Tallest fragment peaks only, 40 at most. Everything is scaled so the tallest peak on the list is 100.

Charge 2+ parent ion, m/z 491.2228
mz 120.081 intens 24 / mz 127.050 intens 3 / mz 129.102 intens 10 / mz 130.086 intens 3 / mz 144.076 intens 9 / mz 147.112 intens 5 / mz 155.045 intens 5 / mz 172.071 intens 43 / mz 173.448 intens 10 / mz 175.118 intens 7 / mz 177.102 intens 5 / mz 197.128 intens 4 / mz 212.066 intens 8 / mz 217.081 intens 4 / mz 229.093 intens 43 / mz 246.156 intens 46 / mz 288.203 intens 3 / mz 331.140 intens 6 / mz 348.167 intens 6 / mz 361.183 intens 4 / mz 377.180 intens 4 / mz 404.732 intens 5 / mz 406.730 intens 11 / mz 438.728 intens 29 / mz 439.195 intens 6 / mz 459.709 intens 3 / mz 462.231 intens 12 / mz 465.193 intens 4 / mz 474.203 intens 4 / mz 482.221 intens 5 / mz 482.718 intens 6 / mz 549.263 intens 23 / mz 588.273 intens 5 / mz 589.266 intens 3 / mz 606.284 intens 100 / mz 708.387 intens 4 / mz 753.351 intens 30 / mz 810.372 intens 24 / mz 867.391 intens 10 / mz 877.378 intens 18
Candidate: NGGFGSTDAR (99%)
Modified residues: none
Backbone bonds with an ion: 9 of 9
Measured neutral mass: 980.431 Da
Ions assigned:
* 120.08 = imm. F
* 144.08 = a2
* 155.05 = b2-NH3
* 172.07 = b2
* 175.12 = y1
* 212.07 = b3-NH3
* 217.08 = int. TD
* 229.09 = b3
* 246.16 = y2
* 361.18 = y3
* 377.18 = y7++
* 462.23 = y4
* 482.22 = prec-H2O++
* 482.72 = prec-H2O++ iso1
* 549.26 = y5
* 588.27 = y6-H2O
* 606.28 = y6
* 753.35 = y7
* 810.37 = y8
* 867.39 = y9

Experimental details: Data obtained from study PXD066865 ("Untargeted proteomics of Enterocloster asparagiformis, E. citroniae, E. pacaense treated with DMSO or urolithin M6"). Sample details: material: cell lysate; treatment: vehicle (DMSO); time: 4 h. The proteins were cleaved with trypsin. Data were collected on Orbitrap Fusion.